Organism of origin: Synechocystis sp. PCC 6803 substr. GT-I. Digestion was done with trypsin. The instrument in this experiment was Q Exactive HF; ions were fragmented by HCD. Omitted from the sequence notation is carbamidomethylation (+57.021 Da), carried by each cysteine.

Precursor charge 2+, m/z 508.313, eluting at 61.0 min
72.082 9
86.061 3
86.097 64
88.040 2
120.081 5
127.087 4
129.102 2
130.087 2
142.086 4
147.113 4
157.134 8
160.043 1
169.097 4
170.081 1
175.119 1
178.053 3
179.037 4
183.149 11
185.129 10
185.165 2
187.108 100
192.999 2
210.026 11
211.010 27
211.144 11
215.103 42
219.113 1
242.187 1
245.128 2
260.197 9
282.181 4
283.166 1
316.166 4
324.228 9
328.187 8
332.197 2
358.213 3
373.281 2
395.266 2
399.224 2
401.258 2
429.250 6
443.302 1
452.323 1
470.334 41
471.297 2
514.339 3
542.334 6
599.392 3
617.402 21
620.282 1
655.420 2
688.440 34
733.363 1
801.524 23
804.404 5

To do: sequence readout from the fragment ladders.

The neutral mass of the precursor (m/z 508.313, 2+) is 1014.611 Da.

y series, reading in from the C-terminus, initial value water plus a proton (19.018):
y1 147.113: +128.095 = K
y2 260.197: +113.084 = L/I
y3 373.281: +113.084 = L/I
y4 470.334: +97.053 = P
y5 617.402: +147.068 = F
y6 688.440: +71.038 = A
y7 801.524: +113.084 = L/I
Subtract the last y ion from the whole peptide (MH+): 214.09 = a gap that may be D + V (this step gives no order)

b ions read from the N-terminal end; the starting point is a proton (1.007):
b2 215.103: +214.096 = a gap that may be D + V (this step gives no order)
b3 328.187: +113.084 = L/I
b4 399.224: +71.037 = A

Reading, N- to C-terminus: [gap 214.096]LAFPLLK (unresolved stretches are given as masses). L stands for leucine or isoleucine, which have the same mass.

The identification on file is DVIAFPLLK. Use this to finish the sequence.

DV accounts for the 214.096 gap (calc. 214.095).
Peptide mass: 1014.611 Da (calculated).

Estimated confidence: almost certain, 99%
Assignments: a2 (187.108); imm. L/I (86.097); b2 (215.103); y4 (470.334); y6 (688.440); y7 (801.524); y5 (617.402); internal PL-CO (183.149); internal PL (211.144); internal IA (185.129); y2 (260.197); internal PLL (324.228); imm. V (72.082); b3 (328.187); internal IA-CO (157.134); internal IAFP (429.250); imm. F (120.081); internal AFP (316.166); y1 (147.113); internal FPL (358.213); internal FPLL (471.297); y1-H2O (129.102); internal IAF (332.197); b4 (399.224); y3 (373.281); y1-NH3 (130.087); a1 (88.040); internal FP (245.128); y2-H2O (242.187); internal AF (219.113); y4-H2O (452.323)